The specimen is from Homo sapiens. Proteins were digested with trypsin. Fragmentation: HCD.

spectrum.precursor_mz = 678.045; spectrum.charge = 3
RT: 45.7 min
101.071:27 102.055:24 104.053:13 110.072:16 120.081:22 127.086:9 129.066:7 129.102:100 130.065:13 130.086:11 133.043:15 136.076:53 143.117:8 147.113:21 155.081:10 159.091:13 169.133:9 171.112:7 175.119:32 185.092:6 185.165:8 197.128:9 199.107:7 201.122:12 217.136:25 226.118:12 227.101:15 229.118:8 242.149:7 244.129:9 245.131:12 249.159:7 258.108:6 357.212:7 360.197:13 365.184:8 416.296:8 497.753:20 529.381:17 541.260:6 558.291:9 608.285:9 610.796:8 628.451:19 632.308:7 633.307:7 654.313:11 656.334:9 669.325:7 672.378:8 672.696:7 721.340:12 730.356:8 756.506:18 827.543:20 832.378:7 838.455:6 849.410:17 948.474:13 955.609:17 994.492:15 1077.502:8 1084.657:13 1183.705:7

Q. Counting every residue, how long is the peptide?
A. 17 residues.

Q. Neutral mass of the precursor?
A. 2031.113 Da. Working: subtract the proton mass 1.00728 from the m/z, then multiply by 3.

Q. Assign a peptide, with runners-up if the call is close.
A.
* KDISNYQVEQAQVLLKR (99%)

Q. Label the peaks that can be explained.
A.
101.071 Q immonium
102.055 E immonium
136.076 Y immonium
175.119 y1
226.118 b2-18
227.101 b2-17
244.129 b2
357.212 b3
416.296 y3
529.381 y4
541.260 b5-17
558.291 b5
628.451 y5
672.378 prec-17^3
721.340 b6
756.506 y6
827.543 y7
832.378 b7-17
838.455 y14^2
849.410 b7
948.474 b8
955.609 y8
1077.502 b9
1084.657 y9
1183.705 y10

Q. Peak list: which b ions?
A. b2, b3, b5, b6, b7, b8 and b9.

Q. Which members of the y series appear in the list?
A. y1, y3, y4, y5, y6, y7, y8, y9, y10 and y14.

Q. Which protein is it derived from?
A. Lamin tail domain-containing protein 1 (LMNTD1, Q8N9Z9), residues 302 to 318.

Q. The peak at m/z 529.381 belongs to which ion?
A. m/z 529.381 is assigned as y4, that is, the last 4 residues (LLKR), charge 1+.